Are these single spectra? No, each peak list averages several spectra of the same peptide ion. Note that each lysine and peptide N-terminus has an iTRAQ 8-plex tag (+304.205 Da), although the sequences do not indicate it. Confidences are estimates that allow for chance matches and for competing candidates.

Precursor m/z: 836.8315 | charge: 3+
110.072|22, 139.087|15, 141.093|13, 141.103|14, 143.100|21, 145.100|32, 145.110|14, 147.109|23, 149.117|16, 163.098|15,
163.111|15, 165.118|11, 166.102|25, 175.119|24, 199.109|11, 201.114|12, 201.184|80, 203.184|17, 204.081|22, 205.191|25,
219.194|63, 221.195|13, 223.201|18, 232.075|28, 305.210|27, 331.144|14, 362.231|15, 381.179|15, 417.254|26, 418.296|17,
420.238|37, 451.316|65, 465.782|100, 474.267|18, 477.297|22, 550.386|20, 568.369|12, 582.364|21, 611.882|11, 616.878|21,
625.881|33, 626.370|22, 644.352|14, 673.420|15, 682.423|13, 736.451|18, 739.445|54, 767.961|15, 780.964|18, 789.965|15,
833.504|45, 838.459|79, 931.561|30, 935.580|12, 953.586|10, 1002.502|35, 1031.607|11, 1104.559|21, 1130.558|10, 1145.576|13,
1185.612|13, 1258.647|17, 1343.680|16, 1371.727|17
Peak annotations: {"y1": 451.316, "y2": 550.386, "y4": 736.451, "y5": 833.504, "y5++": 417.254, "y6++": 465.782, "y7": 1031.607, "b1": 420.238, "b3": 953.586, "b3++": 477.297, "b5++": 582.364, "b6++": 625.881, "b7++": 682.423, "b8++": 739.445, "b9++": 789.965, "b3-H2O": 935.580, "b6-H2O++": 616.878, "b7-H2O++": 673.420, "b9-H2O++": 780.964, "internal-PPGE": 381.179, "cleaved tag": 305.210}
Leading candidate: DKTPLSLNTPPGEVK
ID confidence: confident
Mods: only the fixed ones
Explained intensity: 39%
Protein: Phytase AppA (appA, P07102)
Location: 384-398
Residues whose order the peaks leave open: K2-T3, P4-L5, G12-E13

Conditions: Sample: Escherichia coli. Acquired with HCD fragmentation.